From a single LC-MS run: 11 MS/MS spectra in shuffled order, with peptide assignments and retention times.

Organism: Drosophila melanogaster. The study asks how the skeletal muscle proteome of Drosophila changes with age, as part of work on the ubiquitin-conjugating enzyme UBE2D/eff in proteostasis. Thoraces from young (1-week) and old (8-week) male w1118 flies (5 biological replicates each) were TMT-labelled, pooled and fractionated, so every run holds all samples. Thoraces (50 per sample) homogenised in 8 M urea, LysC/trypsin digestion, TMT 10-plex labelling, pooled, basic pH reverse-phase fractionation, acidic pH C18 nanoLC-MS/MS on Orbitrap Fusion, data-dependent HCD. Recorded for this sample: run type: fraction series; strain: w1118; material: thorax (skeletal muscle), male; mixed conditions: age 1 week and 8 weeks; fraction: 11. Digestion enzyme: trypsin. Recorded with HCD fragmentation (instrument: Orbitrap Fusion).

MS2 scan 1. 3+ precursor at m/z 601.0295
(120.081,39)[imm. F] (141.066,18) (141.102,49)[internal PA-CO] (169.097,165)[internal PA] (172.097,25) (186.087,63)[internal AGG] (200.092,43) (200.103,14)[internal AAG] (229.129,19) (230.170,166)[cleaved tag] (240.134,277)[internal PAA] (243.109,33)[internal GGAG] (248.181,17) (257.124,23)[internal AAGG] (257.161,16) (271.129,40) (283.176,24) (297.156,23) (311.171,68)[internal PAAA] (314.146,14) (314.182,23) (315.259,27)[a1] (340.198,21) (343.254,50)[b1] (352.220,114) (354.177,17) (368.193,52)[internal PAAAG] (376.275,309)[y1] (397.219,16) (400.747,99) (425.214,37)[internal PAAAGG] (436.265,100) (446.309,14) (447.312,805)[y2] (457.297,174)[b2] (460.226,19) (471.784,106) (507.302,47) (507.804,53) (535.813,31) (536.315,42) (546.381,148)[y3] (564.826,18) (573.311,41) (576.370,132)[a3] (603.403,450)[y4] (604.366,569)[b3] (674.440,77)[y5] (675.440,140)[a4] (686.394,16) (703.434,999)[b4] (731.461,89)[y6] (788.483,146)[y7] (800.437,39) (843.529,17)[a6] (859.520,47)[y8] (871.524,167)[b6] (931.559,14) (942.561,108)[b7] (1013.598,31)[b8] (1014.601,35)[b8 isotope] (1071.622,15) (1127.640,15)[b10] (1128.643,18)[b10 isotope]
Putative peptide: [TMT6plex]-INFVPAAAGGAGVAK[TMT6plex]
Probability: 0.99
Retention time: 77.6 min

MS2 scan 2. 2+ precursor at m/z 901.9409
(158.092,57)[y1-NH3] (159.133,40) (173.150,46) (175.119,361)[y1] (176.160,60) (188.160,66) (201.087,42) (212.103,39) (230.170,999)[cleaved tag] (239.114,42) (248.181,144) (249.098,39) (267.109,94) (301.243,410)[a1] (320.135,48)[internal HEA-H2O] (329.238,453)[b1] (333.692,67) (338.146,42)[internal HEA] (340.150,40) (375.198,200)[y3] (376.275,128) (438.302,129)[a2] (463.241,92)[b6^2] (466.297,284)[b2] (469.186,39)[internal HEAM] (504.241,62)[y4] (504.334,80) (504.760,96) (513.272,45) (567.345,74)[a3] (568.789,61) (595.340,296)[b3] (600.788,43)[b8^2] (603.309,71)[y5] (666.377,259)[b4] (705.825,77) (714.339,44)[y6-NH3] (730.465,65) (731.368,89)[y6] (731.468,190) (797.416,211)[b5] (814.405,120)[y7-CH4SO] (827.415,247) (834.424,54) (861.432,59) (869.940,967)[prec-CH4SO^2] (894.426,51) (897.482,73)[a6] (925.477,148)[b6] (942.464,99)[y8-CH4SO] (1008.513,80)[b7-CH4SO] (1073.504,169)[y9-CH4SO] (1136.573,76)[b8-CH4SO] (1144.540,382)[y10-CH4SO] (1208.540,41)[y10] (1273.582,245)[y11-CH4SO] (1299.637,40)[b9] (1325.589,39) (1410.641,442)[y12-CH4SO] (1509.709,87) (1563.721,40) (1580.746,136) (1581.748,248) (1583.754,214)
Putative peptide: [TMT6plex]-VHEAMQM[Oxidation]QVEAER
Probability: 0.99
Retention time: 29.1 min

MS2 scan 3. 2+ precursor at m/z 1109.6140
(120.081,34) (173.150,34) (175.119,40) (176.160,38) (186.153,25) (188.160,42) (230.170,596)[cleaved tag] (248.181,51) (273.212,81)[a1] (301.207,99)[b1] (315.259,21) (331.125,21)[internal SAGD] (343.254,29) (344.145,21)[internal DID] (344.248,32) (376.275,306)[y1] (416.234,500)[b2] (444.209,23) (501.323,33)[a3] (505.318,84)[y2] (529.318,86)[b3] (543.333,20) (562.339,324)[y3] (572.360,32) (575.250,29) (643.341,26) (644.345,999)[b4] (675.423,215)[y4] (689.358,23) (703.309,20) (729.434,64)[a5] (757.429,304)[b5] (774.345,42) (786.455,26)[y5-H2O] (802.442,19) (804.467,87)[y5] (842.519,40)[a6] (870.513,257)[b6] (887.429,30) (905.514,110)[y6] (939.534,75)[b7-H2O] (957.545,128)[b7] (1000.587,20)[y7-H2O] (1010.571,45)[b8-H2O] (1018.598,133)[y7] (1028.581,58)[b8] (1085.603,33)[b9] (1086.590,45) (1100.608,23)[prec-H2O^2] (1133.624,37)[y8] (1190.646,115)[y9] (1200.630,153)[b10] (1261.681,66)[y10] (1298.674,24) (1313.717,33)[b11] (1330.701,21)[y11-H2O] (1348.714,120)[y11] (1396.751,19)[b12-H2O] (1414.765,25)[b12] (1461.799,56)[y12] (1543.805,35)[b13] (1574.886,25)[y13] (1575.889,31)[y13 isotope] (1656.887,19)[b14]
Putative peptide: [TMT6plex]-ADIDILSAGDLTEIGEK[TMT6plex]
Probability: 0.99
Retention time: 114.2 min

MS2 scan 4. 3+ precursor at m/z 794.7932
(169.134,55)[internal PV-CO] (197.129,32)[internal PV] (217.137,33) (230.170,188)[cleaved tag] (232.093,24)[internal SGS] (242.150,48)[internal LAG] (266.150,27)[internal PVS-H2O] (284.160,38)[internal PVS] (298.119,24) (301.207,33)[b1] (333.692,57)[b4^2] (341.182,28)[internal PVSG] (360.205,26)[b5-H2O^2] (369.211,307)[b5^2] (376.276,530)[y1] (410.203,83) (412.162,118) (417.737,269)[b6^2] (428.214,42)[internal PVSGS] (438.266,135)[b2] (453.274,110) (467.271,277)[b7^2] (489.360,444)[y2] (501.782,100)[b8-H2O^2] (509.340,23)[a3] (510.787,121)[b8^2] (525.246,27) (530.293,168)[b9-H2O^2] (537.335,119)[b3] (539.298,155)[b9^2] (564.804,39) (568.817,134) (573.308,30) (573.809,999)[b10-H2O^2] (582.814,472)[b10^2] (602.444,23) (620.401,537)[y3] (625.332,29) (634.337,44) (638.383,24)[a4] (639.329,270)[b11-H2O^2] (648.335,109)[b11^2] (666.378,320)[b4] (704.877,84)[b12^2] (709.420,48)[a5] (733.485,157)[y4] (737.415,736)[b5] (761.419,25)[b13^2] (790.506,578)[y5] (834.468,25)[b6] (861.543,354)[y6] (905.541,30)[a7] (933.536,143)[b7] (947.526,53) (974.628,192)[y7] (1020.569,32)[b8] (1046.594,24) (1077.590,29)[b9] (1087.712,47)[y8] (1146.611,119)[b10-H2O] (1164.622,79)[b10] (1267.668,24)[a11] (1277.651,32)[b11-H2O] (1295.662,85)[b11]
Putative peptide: [TMT6plex]-AHVEAPVSGSMILAGIMLK[TMT6plex]
Probability: 0.99
Retention time: 124.1 min

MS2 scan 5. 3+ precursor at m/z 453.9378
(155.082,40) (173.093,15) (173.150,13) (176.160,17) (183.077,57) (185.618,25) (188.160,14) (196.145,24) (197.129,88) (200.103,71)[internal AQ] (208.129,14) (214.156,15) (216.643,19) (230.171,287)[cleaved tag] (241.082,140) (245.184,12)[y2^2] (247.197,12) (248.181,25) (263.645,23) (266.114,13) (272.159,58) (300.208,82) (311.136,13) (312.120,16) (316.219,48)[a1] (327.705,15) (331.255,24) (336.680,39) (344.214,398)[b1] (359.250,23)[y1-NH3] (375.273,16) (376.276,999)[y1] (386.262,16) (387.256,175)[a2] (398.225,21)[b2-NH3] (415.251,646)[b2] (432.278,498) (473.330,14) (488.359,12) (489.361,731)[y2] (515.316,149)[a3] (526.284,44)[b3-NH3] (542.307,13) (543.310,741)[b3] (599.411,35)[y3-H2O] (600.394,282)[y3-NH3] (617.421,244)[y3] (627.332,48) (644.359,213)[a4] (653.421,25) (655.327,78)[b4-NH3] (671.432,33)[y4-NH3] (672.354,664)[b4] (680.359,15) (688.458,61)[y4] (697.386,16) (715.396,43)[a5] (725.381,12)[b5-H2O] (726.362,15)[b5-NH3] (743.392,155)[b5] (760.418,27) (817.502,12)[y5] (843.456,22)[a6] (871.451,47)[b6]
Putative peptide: [TMT6plex]-NAQEAQLK[TMT6plex]
Probability: 0.99
Retention time: 32.0 min

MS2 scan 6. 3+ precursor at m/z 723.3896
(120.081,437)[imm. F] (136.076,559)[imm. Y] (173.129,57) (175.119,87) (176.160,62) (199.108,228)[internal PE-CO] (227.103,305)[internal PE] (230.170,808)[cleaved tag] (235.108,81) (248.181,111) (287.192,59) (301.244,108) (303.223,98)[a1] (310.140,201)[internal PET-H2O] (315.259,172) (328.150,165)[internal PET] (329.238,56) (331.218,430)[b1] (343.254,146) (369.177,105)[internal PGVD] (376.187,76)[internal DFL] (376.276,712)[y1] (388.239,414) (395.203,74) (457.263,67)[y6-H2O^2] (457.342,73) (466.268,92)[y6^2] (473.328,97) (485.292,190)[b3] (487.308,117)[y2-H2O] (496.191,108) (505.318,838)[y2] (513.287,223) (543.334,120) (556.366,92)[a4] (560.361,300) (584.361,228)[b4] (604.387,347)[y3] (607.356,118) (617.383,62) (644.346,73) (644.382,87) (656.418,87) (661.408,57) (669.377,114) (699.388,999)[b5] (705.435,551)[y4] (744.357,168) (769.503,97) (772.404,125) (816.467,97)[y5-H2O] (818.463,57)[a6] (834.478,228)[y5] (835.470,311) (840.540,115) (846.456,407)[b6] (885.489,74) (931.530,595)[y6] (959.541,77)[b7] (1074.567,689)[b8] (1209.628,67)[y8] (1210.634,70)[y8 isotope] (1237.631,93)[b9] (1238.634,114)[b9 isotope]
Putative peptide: [TMT6plex]-TPGVDFLDYPETVEK[TMT6plex]
Probability: 0.99
Retention time: 98.8 min

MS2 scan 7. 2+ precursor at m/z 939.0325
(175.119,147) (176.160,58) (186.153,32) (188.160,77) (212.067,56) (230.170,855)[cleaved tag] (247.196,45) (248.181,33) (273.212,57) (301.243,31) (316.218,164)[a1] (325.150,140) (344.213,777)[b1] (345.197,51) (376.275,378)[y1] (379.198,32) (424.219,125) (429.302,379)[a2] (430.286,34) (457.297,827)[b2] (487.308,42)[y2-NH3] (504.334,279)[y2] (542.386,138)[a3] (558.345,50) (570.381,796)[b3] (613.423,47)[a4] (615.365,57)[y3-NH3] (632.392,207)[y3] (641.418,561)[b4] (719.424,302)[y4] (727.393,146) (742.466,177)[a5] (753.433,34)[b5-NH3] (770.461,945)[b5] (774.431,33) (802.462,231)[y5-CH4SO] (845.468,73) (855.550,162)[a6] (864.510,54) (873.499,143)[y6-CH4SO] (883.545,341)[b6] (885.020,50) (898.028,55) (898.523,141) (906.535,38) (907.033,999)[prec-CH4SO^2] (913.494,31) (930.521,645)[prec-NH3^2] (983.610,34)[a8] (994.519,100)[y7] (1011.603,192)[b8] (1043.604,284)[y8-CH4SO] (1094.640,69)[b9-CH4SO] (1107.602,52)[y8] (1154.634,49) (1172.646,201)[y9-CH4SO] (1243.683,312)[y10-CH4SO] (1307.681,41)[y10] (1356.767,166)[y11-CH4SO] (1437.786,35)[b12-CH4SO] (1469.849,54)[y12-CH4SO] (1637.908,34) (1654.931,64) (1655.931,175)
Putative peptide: [TMT6plex]-NLLAEIGAM[Oxidation]SQQK[TMT6plex]
Probability: 0.99
Retention time: 76.9 min

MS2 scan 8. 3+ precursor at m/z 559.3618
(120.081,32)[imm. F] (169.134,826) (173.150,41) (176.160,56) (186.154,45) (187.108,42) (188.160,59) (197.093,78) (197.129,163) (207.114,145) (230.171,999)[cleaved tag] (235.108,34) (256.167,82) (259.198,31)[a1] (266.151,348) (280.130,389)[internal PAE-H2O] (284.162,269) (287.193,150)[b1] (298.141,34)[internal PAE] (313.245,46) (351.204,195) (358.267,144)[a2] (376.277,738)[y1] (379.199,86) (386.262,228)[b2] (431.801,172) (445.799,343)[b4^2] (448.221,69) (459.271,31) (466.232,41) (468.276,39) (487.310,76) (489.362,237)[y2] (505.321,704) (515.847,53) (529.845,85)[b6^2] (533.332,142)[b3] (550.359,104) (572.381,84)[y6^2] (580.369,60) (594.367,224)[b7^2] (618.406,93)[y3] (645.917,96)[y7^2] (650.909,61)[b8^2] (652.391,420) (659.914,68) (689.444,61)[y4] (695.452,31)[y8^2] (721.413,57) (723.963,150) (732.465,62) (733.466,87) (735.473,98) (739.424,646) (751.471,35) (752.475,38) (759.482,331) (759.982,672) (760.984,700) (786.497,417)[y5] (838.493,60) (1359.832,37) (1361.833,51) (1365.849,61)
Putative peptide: [TMT6plex]-GVFK[TMT6plex]PAELK[TMT6plex]
Probability: 0.99
Retention time: 58.6 min

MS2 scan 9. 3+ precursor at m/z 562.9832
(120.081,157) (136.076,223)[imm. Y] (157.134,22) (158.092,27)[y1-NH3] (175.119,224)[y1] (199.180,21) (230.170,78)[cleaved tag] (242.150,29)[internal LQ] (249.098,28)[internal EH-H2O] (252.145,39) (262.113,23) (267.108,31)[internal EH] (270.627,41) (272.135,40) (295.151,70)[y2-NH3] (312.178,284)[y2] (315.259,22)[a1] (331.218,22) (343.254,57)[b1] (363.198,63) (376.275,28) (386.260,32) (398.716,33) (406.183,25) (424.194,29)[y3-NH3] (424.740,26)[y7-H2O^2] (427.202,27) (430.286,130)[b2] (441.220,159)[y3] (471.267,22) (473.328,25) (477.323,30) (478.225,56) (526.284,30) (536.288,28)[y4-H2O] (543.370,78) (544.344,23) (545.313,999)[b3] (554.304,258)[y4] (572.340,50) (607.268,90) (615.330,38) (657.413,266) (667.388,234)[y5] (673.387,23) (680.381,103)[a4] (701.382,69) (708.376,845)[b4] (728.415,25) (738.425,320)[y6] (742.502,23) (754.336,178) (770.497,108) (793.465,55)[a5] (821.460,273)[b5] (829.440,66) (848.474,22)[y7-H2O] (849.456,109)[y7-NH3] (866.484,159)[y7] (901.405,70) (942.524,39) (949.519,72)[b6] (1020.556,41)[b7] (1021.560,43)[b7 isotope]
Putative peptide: [TMT6plex]-LSDYLQALIEHR
Probability: 0.99
Retention time: 115.8 min

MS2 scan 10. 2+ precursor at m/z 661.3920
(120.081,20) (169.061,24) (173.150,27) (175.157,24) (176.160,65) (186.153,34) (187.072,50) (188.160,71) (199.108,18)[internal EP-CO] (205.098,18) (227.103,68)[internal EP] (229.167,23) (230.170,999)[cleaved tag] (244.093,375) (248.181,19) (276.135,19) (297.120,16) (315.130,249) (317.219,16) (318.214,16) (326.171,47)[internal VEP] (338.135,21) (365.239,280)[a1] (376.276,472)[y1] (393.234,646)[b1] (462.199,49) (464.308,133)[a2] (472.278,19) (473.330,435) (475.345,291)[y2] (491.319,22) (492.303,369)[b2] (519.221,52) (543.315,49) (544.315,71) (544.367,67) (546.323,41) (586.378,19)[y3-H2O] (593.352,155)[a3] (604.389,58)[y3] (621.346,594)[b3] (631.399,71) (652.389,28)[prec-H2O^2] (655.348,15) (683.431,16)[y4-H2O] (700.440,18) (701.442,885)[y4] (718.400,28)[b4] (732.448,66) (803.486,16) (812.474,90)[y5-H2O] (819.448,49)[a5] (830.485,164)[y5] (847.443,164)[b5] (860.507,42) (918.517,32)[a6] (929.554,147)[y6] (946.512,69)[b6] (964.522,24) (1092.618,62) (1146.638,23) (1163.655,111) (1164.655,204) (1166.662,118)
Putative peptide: [TMT6plex]-YVEPEVK[TMT6plex]
Probability: 0.99
Retention time: 42.2 min

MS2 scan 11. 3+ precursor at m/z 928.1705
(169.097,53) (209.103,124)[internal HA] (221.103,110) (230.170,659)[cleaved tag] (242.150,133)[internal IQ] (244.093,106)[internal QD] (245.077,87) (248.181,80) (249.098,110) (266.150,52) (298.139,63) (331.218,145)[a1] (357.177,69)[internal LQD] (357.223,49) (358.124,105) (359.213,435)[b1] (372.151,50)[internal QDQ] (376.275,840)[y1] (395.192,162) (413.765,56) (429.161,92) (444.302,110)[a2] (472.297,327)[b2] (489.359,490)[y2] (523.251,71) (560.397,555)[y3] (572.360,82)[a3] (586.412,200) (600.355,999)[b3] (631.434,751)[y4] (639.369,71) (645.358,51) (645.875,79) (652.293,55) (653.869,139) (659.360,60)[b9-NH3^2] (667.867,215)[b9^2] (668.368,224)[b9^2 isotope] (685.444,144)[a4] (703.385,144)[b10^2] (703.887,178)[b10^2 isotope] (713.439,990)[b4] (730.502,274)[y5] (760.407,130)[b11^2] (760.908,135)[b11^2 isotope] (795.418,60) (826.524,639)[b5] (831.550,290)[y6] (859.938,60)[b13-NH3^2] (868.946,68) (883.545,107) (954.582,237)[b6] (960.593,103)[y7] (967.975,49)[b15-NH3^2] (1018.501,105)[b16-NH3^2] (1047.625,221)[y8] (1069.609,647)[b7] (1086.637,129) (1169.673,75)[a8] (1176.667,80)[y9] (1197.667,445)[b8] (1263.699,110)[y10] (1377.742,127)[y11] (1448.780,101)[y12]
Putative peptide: [TMT6plex]-EIQILQDQHANSESETVAALK[TMT6plex]
Probability: 0.99
Retention time: 72.4 min